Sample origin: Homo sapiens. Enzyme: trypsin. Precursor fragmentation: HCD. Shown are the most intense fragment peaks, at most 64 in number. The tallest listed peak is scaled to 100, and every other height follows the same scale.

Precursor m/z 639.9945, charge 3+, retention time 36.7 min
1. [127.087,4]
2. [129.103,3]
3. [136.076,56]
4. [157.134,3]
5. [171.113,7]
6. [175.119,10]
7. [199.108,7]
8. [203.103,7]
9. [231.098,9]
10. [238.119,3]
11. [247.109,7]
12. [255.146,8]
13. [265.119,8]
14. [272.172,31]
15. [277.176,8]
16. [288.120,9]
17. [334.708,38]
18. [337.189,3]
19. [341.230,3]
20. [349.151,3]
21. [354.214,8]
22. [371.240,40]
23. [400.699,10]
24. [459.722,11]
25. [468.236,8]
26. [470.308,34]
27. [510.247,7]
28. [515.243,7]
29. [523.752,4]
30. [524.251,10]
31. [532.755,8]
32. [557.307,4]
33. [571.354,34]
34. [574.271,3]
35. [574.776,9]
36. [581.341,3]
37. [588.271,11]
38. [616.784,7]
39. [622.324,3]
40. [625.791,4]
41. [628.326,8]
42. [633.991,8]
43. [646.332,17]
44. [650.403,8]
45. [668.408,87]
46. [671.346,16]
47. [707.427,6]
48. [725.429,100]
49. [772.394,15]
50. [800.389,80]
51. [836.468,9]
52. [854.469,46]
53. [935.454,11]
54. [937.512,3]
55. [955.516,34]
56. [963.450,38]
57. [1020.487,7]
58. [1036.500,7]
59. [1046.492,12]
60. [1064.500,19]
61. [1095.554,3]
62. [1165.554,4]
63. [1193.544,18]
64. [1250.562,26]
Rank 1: AIRN(+0.98)TNEYTEGPTVVPR (confidence 80%); AIRNTN(+0.98)EYTEGPTVVPR (confidence 20%)
The doubt is over which residue is modified.
Peaks accounted for for the leading candidate:
725.429	y7
668.408	y6
800.389	b7
136.076	immonium Y
854.469	y8
371.240	y3
334.708	y6++
963.450	b8
571.354	y5
955.516	y9
470.308	y4
272.172	y2
1250.562	b11
1064.500	b9
1193.544	b10
671.346	b6
772.394	a7
1046.492	b9-H2O
935.454	a8
588.271	b10-H2O++
175.119	y1
400.699	b7++
288.120	internal TEG
836.468	y8-H2O
231.098	internal TE
354.214	y3-NH3
650.403	y6-H2O
532.755	b9++
255.146	y2-NH3
633.991	precursor-H2O+++
277.176	y5-H2O++
265.119	internal YT
1036.500	a9
199.108	internal PT
616.784	b11-H2O++
247.109	internal YT-H2O
203.103	internal TE-CO
171.113	internal PT-CO
707.427	y7-H2O
625.791	b11++
1165.554	a10
523.752	b9-H2O++
557.307	b5
157.134	a2
937.512	y9-H2O
341.230	b3